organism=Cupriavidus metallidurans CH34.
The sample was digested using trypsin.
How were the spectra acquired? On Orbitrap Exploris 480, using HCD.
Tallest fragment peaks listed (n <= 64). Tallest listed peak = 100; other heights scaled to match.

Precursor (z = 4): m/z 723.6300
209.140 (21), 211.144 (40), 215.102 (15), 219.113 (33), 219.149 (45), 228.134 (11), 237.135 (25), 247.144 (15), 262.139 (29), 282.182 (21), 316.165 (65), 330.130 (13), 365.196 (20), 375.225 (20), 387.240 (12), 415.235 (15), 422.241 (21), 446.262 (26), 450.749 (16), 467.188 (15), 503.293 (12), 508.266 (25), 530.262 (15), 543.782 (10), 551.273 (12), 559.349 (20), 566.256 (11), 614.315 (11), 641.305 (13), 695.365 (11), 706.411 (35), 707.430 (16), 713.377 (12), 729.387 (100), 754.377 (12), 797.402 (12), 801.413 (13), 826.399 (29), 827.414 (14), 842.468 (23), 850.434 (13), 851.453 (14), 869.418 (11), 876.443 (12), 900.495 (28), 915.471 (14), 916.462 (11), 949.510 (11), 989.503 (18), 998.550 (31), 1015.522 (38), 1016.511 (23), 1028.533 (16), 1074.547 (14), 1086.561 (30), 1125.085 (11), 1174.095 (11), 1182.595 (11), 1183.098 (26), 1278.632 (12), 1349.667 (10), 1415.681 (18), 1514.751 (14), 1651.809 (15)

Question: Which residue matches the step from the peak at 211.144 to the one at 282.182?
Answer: The match is alanine (A): gap 71.038, residue mass 71.037.

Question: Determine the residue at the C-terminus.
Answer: That is lysine (K).

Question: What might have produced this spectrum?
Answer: IPAFVDTGLNLVHVDDVAN(deam)GHFLALDK
Estimated confidence: 0.99

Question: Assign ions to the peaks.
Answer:
- int. PAF, 316.17
- int. FV-CO, 219.15
- b2, 211.14
- y9, 1015.52
- y6, 706.41
- int. AF, 219.11
- y10, 1086.56
- y2, 262.14
- y15++, 826.40
- y8, 900.50
- y4, 446.26
- y22++ iso1, 1183.10
- int. VH, 237.14
- y9++, 508.27
- b20-NH3++, 1016.51
- y7++, 422.24
- b3, 282.18
- int. VH-CO, 209.14
- y5, 559.35
- y3, 375.23
- y13, 1415.68
- y18++, 989.50
- y8++, 450.75
- b10, 1028.53
- int. PAFVD, 530.26
- y15, 1651.81
- int. VD, 215.10
- int. FV, 247.14
- int. PAFV, 415.24
- int. HVDD, 467.19
- y20++, 1074.55
- y14, 1514.75
- b8, 801.41
- int. VDD, 330.13
- y15+++, 551.27
- y22-NH3++, 1174.10
- int. LN, 228.13
- y21++, 1125.09
- y22++, 1182.60
- y10++, 543.78

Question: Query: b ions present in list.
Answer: b2, b3, b8 and b10.

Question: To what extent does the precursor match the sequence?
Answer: Computed m/z 723.6289, giving +1.5 ppm error.

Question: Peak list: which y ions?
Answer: y2, y3, y4, y5, y6, y7, y8, y9, y10, y13, y14, y15, y18, y20, y21 and y22.

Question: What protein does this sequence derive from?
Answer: NAD-dependent epimerase/dehydratase (Rmet_4170, Q1LFN9), residues 223 to 249.